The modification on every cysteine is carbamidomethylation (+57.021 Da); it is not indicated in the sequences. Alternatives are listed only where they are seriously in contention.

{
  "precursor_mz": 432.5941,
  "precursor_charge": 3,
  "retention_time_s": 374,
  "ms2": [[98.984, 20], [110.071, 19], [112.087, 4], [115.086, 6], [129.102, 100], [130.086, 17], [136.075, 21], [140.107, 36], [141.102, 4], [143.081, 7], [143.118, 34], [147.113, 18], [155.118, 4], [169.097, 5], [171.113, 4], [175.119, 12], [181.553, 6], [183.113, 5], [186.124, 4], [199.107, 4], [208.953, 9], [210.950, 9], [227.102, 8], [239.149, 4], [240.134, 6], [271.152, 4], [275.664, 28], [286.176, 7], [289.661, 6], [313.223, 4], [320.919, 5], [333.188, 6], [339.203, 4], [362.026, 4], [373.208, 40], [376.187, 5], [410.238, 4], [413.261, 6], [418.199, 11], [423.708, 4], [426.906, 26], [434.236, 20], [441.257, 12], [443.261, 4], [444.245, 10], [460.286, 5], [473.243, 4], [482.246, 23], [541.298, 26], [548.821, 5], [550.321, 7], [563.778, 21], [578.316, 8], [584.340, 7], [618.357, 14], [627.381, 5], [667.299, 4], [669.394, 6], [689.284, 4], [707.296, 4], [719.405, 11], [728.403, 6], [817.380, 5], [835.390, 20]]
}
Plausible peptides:
* KAAATK[Propionyl]KPAPEK (0.90)
Modifications: propionylation on K6 | Molecular formula: C58H102N16O17 | Explained intensity: 32% | Cleavages seen: 8 of 11 | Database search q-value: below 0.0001 | Species: Homo sapiens | Neutral mass: 1294.760 Da
Peak annotations: 129.10: y1-H2O, 130.09: y1-NH3, 147.11: y1, 183.11: b2-NH3, 271.15: y5²⁺, 373.21: y3, 443.26: b5, 444.25: y4, 541.30: y5, 548.82: y10²⁺, 584.34: y11²⁺, 627.38: b6, 669.39: y6

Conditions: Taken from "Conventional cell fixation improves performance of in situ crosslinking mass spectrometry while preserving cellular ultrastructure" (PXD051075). Species listed for the study: Escherichia coli and Homo sapiens. Experimental condition: strain: A549; material: cells; treatment: 4% formaldehyde fixation; dose: 1 mM labeling reagent; time: 30 min labeling; medium: Ham's F-12K with 10% FBS. Proteins were proteolysed with trypsin. Acquisition: HCD on Orbitrap Eclipse.